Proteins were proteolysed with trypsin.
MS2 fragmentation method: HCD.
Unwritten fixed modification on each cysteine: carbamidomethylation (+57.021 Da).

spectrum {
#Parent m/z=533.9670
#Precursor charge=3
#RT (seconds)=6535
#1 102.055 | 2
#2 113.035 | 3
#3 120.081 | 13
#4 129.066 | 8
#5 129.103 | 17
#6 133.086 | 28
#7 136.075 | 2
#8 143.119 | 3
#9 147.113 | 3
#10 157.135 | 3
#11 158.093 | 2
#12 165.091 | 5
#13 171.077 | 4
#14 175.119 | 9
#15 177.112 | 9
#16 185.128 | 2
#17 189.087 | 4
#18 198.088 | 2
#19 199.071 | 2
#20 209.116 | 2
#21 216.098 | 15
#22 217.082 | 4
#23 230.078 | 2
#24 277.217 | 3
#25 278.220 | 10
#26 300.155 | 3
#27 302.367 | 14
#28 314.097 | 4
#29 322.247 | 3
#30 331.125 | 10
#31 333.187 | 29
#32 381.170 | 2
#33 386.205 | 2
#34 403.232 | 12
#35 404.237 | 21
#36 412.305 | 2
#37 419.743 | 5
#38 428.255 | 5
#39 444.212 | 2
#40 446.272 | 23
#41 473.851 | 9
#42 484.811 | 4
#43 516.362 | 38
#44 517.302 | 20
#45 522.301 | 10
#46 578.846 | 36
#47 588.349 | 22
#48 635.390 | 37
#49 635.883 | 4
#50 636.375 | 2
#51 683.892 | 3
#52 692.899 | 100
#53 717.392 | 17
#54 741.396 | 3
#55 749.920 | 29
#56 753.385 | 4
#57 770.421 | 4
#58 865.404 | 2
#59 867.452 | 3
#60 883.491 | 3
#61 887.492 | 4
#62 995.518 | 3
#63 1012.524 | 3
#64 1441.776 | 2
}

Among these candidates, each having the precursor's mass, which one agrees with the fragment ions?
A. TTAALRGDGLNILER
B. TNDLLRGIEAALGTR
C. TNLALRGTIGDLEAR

Answer: B
Tally of matched b and y ions: 2 for A, 18 for B and 4 for C.

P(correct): 0.99
Interpreted peaks:
  102.055 E immonium
  157.135 int. AL-CO
  158.093 y1-NH3
  175.119 y1
  185.128 int. AL
  198.088 b2-H2O
  199.071 b2-NH3
  216.098 b2
  230.078 int. ND
  300.155 int. GIE
  314.097 b3-NH3
  331.125 b3
  333.187 y3
  428.255 y4-H2O
  444.212 b4
  446.272 y4
  517.302 y5
  522.301 y10++
  578.846 y11++
  588.349 y6
  635.390 y12++
  683.892 y13-H2O++
  692.899 y13++
  717.392 y7
  741.396 y14-NH3++
  749.920 y14++
  753.385 b7-NH3
  770.421 b7
  883.491 b8
  887.492 y9
  995.518 b9-NH3
  1012.524 b9